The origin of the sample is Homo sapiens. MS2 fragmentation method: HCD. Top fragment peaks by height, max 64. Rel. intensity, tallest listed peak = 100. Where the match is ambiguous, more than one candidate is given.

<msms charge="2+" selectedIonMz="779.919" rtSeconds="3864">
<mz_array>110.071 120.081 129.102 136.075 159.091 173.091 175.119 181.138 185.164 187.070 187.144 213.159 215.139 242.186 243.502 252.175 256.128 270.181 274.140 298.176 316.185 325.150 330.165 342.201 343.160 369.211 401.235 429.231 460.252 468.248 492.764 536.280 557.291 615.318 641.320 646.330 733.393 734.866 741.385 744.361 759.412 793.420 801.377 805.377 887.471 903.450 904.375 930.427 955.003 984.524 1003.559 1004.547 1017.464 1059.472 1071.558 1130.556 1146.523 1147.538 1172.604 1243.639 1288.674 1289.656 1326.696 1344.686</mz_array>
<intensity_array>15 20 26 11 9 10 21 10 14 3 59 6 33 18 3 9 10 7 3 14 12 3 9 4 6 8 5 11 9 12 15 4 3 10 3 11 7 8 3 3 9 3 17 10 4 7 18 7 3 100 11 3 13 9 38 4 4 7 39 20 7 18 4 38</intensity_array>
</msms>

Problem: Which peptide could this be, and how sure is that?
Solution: TITATSPGALWGLDR
Probability: 99%

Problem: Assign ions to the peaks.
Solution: imm W at 159.091, internal-TA at 173.091, y1 at 175.119, a2 at 187.144, b2 at 215.139, internal-TAT-H2O at 256.128, internal-TAT at 274.140, b3-H2O at 298.176, b3 at 316.185, internal-TSPG at 343.160, b4-H2O at 369.211, y4 at 460.252, y9++ at 492.764, y10++ at 536.280, b6-H2O at 557.291, y5 at 646.330, y6 at 759.412, y8 at 887.471, y9 at 984.524, y10 at 1071.558, y11 at 1172.604, y12 at 1243.639, y13 at 1344.686

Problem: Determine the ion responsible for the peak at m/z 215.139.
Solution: m/z 215.139: b2, the first 2 residues (TI), charge 1+.

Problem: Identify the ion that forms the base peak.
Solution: m/z 984.524 is y9: the last 9 residues (PGALWGLDR), charge 1+.